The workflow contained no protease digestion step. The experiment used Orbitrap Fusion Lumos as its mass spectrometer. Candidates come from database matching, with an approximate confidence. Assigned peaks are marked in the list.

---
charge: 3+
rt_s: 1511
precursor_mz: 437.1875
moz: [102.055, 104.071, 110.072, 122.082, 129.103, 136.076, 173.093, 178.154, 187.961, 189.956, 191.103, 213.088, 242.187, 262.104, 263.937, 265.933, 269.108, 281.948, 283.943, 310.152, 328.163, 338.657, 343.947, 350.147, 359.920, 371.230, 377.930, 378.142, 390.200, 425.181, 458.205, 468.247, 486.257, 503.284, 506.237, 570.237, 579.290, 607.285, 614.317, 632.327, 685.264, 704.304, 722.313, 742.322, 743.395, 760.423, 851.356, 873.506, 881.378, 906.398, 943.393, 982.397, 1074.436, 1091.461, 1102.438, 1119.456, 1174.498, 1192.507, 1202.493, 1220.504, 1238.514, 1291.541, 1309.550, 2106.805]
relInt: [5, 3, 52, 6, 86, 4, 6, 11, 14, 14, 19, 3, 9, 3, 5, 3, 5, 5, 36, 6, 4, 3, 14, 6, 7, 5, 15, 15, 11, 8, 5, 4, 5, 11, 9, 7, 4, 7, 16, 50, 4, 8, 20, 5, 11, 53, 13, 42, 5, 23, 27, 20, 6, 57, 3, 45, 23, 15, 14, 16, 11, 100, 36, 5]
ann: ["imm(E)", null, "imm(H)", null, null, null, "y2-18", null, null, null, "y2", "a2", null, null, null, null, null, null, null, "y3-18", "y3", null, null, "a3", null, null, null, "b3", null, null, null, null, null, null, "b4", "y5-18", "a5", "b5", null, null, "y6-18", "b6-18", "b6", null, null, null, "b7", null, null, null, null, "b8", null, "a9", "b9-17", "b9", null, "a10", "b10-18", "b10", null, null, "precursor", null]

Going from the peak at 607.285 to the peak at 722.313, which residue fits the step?
The interval measures 115.028 and matches aspartate (D), residue mass 115.027.

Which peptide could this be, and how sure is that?
[-17.0265]-QEHKTDEMHTA
Certainty: confident

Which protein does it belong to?
Ankyrin repeat and KH domain-containing protein 1 (ANKHD1, Q8IWZ3), residues 398 to 408; the same sequence is also encoded elsewhere (other genes: 1).

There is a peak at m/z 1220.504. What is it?
m/z 1220.504 = b10; the first 10 residues (QEHKTDEMHT), charge 1+.

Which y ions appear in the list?
y2 and y3.

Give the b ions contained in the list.
b3, b4, b5, b6, b7, b8, b9 and b10.